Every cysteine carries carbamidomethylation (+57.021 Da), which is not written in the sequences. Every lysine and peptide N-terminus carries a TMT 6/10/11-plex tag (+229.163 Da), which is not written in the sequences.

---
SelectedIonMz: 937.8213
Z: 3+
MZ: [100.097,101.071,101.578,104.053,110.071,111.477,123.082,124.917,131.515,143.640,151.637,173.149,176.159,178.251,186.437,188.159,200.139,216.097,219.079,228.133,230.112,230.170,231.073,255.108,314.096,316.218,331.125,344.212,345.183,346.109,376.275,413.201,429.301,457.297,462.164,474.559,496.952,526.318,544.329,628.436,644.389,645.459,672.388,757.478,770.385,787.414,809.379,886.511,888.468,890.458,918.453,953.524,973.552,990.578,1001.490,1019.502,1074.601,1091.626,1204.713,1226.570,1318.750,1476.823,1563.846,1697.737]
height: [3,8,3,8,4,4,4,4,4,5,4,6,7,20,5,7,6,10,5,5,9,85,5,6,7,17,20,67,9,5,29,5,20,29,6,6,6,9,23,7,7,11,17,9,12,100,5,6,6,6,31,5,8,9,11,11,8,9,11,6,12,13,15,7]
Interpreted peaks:
101.071 → immonium Q
104.053 → immonium M
200.139 → internal NL-CO
216.097 → internal SQ
228.133 → internal NL
230.112 → internal TQ
230.170 → cleaved tag
316.218 → a1
331.125 → internal SQD
344.212 → b1
376.275 → y1
429.301 → a2
457.297 → b2
462.164 → internal SQDM
526.318 → b3-H2O
544.329 → b3
628.436 → y3-NH3
644.389 → a4
645.459 → y3
672.388 → b4
757.478 → y4-NH3
770.385 → b5-NH3
787.414 → b5
886.511 → y5-NH3
888.468 → y14-NH3 2+
890.458 → a6
918.453 → b6
973.552 → y6-NH3
990.578 → y6
1001.490 → b7-H2O
1019.502 → b7
1074.601 → y7-NH3
1091.626 → y7
1204.713 → y8
1318.750 → y9
1476.823 → y11
1563.846 → y12
Best hit: NISQDMTQTSGTNLTSEELRK
P(correct): 99%
Runners-up: none
Mods: only the fixed ones
Calculated mass: 2810.4486 Da
Error: -2.3 ppm
Intensity explained: 81%
Taxon: Homo sapiens
Stretches of unproven order: Q8-T9, G11-T12, S16-E18, L19-R20

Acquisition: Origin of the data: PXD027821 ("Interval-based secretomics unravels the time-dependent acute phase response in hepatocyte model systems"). Sample from Homo sapiens. Secretomes dried, processed by SP3, digested with trypsin/LysC, TMT-labelled, pooled, high-pH reversed-phase fractionated into 8 fractions; nanoLC C18 50 cm, DDA on Q Exactive Plus or Orbitrap Fusion Lumos. Sample details: material: secretome (cell culture supernatant). The protein sample was treated with trypsin for digestion.